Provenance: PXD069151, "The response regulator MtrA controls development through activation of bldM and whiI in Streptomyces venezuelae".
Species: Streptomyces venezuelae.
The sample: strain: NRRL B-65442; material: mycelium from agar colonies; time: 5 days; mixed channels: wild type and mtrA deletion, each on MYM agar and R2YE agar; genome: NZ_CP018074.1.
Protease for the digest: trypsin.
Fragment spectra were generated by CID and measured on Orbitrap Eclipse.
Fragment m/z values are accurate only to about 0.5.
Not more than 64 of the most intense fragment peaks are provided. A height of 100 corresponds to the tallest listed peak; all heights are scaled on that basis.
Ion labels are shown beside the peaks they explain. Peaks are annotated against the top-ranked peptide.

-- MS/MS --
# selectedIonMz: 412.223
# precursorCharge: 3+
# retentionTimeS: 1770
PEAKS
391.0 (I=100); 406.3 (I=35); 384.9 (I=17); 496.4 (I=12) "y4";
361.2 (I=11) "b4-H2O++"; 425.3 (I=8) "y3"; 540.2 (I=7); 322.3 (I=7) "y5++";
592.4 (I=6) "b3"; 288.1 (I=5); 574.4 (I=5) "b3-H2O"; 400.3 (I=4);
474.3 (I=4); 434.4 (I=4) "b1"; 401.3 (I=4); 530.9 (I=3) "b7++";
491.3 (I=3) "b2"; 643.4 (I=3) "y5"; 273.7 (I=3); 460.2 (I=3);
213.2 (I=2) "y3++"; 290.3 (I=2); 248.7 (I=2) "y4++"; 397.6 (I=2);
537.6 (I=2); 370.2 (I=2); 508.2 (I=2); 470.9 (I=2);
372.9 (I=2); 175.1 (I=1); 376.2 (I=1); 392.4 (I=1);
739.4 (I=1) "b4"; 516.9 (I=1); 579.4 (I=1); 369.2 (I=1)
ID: [+304.2071]-EGTM[+15.9949]AHLR, probability 0.99
Modified residues: a TMTpro tag on the N-terminus and oxidation on M4; Molecular formula: C45[13C]7H88N14[15N]2O16S; Intensity explained: 25%; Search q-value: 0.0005; Protein's organism: Streptomyces venezuelae; Precursor neutral mass: 1233.647 Da; Order not fixed by the main ion series: H6-L7